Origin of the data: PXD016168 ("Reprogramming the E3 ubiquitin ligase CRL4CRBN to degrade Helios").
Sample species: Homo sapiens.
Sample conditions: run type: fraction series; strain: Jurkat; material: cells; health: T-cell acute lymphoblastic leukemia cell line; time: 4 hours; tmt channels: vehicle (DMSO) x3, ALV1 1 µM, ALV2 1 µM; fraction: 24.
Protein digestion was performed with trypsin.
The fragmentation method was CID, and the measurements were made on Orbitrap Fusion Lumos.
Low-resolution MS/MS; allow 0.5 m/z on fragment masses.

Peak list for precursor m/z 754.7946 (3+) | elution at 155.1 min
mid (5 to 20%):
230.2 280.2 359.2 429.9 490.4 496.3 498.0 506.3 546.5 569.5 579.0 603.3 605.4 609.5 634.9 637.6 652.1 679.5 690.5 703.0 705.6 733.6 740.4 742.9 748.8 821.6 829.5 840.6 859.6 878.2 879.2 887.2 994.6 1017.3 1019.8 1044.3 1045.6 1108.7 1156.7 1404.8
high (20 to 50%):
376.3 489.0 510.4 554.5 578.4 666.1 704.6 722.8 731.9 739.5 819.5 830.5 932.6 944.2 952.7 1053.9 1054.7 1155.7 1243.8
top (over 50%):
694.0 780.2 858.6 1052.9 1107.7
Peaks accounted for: 376.3 y(1) | 490.4 y(2) | 704.6 y(4) | 819.5 y(5) | 932.6 y(6) | 1045.6 y(7) | 1243.8 y(9) | 829.5 y(11)++ | 879.2 y(12)++ | 952.7 y(13)++ | 359.2 b(1) | 506.3 b(2) | 605.4 b(3) | 1019.8 b(5) | 510.4 b(5)++ | 609.5 b(7)++ | 666.1 b(8)++ | 722.8 b(9)++ | 780.2 b(10)++ | 830.5 b(11)++ | 887.2 b(12)++ | 944.2 b(13)++ | 878.2 b(12)-H2O++ | 748.8 prec-H2O+++ | 705.6 y(4) M+1
Peptide: (+229.16)-EFVGK(+229.16)PTILDTINK(+229.16)
Assignment confidence: 99%
Modifications: a TMT 6/10/11-plex tag on the N-terminus, a TMT 6/10/11-plex tag on K5 and a TMT 6/10/11-plex tag on K14
Cleavages seen: 11 of 13
Taxon: Homo sapiens
Order taken from the database: G4-K5, P6-T7